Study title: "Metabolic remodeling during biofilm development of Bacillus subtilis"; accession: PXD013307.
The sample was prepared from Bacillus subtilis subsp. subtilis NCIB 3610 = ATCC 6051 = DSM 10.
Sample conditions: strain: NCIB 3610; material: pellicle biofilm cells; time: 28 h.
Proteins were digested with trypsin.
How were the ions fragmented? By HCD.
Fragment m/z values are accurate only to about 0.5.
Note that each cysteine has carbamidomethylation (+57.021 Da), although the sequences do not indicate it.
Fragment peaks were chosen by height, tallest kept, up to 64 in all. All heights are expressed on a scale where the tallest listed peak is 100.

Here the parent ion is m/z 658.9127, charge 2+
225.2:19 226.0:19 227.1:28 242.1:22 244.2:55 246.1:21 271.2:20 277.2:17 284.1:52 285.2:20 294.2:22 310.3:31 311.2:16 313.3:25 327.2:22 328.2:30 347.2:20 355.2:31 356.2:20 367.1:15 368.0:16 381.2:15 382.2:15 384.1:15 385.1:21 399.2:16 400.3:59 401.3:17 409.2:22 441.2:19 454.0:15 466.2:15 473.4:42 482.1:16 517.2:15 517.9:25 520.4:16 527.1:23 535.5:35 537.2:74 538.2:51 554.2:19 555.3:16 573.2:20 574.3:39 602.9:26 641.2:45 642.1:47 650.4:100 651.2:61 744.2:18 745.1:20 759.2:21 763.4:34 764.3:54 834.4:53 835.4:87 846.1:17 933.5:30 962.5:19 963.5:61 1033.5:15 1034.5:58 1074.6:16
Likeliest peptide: LGIAQAILHRPK (confidence 99%)
Elemental formula: C60H105N19O14
Matched intensity: 29%
Bond coverage: 8 of 11
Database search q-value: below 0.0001
Protein: Uncharacterized ABC transporter ATP-binding protein YdbJ (ydbJ, P96605)
Species: Bacillus subtilis
Precursor neutral mass: 1315.811 Da
Annotation: y2 244.2, y3 400.3, y4 537.2, y6 763.4, y7 834.4, y8 962.5, y9 1033.5, y9^2+ 517.2, y10^2+ 574.3, b3 284.1, b4 355.2, b6 554.2, y2-NH3 227.1, b5-NH3 466.2, a4 327.2, y3 iso1 401.3